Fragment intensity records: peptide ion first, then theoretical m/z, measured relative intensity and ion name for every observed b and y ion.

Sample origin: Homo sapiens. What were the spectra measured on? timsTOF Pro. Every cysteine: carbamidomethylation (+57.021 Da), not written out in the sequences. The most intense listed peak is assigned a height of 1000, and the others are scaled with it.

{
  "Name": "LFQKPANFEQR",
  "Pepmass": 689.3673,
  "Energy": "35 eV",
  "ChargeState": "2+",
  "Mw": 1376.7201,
  "mass": [579.289, 614.366, 693.331, 764.369, 861.421, 1117.575],
  "I": [380, 365, 292, 411, 1000, 99],
  "label": ["y4", "b5", "y5", "y6", "y7", "y9"]
}

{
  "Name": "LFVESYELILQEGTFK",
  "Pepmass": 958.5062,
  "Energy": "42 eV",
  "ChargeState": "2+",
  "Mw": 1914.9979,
  "mass": [261.160, 360.228, 489.271, 576.303, 709.352, 739.366, 822.436, 868.409, 935.520, 981.493, 1048.604, 1094.577, 1177.646, 1335.719, 1340.710, 1427.742],
  "I": [1000, 515, 424, 758, 371, 568, 386, 379, 326, 735, 530, 667, 720, 651, 470, 576],
  "label": ["b2", "b3", "b4", "b5", "y6", "b6", "y7", "b7", "y8", "b8", "y9", "b9", "y10", "b11", "y11", "y12"]
}

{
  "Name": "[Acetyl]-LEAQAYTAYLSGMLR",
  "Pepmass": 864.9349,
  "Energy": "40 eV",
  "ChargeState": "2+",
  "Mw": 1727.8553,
  "mass": [356.182, 484.240, 718.341, 839.444, 890.425, 1245.630, 1373.688],
  "I": [396, 1000, 472, 269, 594, 193, 245],
  "label": ["b3", "b4", "b6", "y7", "b8", "y11", "y12"]
}

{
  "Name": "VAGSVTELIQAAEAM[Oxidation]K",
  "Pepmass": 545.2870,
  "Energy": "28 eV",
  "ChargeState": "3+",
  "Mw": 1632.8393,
  "mass": [294.148, 494.228, 565.265, 636.302, 644.325, 764.361, 870.493, 877.445, 1220.619],
  "I": [1000, 615, 718, 923, 214, 521, 462, 641, 393],
  "label": ["y2", "y4", "y5", "y6", "b7", "y7", "b9", "y8", "y11"]
}